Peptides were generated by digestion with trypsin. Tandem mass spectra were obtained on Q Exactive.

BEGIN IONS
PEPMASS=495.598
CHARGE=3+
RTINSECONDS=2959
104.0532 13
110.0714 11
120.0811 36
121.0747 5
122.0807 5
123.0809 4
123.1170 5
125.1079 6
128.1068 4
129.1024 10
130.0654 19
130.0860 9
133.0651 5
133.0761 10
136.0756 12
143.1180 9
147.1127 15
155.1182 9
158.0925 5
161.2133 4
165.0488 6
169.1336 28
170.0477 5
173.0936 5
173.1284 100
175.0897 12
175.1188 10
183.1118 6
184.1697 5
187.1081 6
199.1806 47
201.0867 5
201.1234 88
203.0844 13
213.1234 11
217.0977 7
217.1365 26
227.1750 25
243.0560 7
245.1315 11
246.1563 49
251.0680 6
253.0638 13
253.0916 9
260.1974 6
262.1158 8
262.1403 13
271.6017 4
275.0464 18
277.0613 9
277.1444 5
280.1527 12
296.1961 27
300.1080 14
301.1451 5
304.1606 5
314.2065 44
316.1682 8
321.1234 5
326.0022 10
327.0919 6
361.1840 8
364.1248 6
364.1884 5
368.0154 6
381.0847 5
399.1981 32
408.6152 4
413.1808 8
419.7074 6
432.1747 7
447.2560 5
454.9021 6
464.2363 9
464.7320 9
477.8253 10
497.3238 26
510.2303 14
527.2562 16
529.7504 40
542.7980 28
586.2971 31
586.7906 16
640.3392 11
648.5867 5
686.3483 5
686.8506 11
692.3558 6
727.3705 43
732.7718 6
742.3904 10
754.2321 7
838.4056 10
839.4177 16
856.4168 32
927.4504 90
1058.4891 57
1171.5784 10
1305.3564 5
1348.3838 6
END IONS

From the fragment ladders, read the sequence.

Precursor at m/z 495.598 and 3+, hence neutral mass 1483.772 Da.

Here is the y series, read from the C-terminus and starting from water plus a proton (19.018):
y1 147.1127: +128.0949 = K
y2 262.1403: +115.0276 = D
y3 399.1981: +137.0578 = H
y4 527.2562: +128.0581 = Q
y5 640.3392: +113.0830 = L/I
y6 727.3705: +87.0313 = S
y7 856.4168: +129.0463 = E
y8 927.4504: +71.0336 = A
y9 1058.4891: +131.0387 = M
y10 1171.5784: +113.0893 = L/I
From the last y ion up to MH+: 313.20 = residues not identified by this step

b ladder (N-terminus first), start = proton (1.007):
b2 201.1234: +200.1161 = tentatively L/I + S, or T + V, order unknown
b3 314.2065: +113.0831 = L/I

Partial sequence: <gap 200.1161>LLMAESLQHDK. L stands for leucine or isoleucine, which have the same mass.

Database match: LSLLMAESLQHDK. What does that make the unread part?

LS accounts for the 200.1161 gap (calc. 200.116).
The peptide's calculated mass is 1483.770 Da.

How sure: 0.99
Ion assignments:
147.1127: y(1)
262.1403: y(2)
399.1981: y(3)
527.2562: y(4)
640.3392: y(5)
727.3705: y(6)
364.1884: y(6)(2+)
856.4168: y(7)
927.4504: y(8)
464.2363: y(8)(2+)
1058.4891: y(9)
529.7504: y(9)(2+)
1171.5784: y(10)
586.2971: y(10)(2+)
686.3483: y(12)(2+)
201.1234: b(2)
314.2065: b(3)
129.1024: y(1)-H2O
130.0860: y(1)-NH3
510.2303: y(4)-NH3
838.4056: y(7)-H2O
419.7074: y(7)-H2O(2+)
183.1118: b(2)-H2O
296.1961: b(3)-H2O
173.1284: a(2)
173.0936: int. AE-CO
175.0897: int. MA-CO
199.1806: int. LL-CO
201.0867: int. AE
203.0844: int. MA
217.1365: int. LM-CO
227.1750: int. LL
245.1315: int. LM
253.0916: int. HD
316.1682: int. LMA
104.0532: M immonium
110.0714: H immonium